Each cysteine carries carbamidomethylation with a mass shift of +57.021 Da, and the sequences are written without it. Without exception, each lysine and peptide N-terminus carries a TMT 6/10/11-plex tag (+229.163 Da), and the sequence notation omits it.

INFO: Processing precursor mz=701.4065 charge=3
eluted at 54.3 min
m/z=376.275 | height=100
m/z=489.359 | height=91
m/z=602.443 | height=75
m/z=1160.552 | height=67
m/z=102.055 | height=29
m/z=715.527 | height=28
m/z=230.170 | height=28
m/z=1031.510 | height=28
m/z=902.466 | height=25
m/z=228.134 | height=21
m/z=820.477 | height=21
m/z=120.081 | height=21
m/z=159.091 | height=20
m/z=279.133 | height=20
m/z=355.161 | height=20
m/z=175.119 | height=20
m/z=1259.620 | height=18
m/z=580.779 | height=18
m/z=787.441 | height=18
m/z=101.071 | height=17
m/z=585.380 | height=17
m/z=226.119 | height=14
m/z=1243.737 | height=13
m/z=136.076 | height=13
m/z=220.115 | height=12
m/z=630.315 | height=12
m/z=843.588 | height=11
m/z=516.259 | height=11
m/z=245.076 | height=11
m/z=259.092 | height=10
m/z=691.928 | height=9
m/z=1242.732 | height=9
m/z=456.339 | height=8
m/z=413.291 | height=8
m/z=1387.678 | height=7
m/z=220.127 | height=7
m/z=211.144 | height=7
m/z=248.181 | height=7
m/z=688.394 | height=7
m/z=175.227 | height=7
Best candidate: LLESDDEEVQILLK
Match probability: 0.99
Modifications: only the fixed ones
Formula: C88[13C]8H162N18[15N]2O31
Monoisotopic mass: 2101.1924 Da
Matched intensity: 69%
Bond coverage: 11 of 13
Matched peaks: 101.071 is imm(Q), 102.055 is imm(E), 228.134 is int. VQ, 230.170 is whole tag, 245.076 is int. DE, 259.092 is int. EE, 376.275 is y1, 456.339 is b2, 489.359 is y2, 585.380 is b3, 602.443 is y3, 715.527 is y4, 787.441 is b5, 843.588 is y5, 902.466 is b6, 1031.510 is b7, 1160.552 is b8, 1259.620 is b9, 1387.678 is b10

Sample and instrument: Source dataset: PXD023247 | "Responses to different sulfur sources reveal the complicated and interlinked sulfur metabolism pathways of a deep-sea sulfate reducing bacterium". Organism: Oceanidesulfovibrio marinus. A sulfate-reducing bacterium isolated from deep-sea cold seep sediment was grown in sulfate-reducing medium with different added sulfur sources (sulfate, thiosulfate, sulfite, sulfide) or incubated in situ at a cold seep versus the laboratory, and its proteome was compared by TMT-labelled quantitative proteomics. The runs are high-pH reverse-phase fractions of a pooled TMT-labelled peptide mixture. Recorded for this sample: run type: fraction series; strain: CS1; material: cells. Protease for the digest: trypsin. The fragmentation method was HCD, and the measurements were made on Q Exactive Plus.